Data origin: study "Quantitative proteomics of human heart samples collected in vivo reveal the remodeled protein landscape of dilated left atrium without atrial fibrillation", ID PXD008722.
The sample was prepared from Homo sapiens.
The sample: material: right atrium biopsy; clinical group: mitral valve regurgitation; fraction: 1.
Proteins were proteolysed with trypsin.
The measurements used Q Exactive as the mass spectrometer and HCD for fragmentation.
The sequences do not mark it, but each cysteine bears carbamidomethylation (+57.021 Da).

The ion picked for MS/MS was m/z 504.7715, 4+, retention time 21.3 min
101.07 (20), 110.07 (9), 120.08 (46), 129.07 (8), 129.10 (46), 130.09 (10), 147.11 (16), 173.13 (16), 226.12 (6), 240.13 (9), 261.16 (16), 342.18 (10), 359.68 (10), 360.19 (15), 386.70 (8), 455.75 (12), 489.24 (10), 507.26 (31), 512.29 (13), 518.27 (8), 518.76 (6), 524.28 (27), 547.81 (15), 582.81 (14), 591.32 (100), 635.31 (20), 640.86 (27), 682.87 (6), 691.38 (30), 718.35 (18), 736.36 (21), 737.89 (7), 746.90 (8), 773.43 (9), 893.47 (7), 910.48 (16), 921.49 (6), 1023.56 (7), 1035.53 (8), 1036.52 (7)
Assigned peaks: 591.32 is y10 2+, 129.10 is y1-H2O, 120.08 is Imm-F, 507.26 is b5, 691.38 is y12 2+, 640.86 is y11 2+, 736.36 is b7, 635.31 is b6, 101.07 is Imm-Q, 718.35 is b7-H2O, 910.48 is y7, 147.11 is y1, 261.16 is y2, 547.81 is y9 2+, 360.19 is b4, 582.81 is y10-NH3 2+, 512.29 is y8 2+, 455.75 is y7 2+, 342.18 is b4-H2O, 130.09 is y1-NH3, 359.68 is b7-H2O 2+, 489.24 is b5-H2O, 110.07 is Imm-H, 773.43 is y6, 746.90 is y13-NH3 2+, 1023.56 is y8, 682.87 is y12-NH3 2+
Likeliest peptide: KGSSFQTVSALHRENLNK [near certain]
Elemental formula: C86H142N28O28; Calculated monoisotopic mass: 2015.0548 Da; Error: +1.0 ppm; Share of listed intensity explained: 82%; Backbone bonds with an ion: 11 of 17; Stretches of unproven order: K1-S4, R13-L16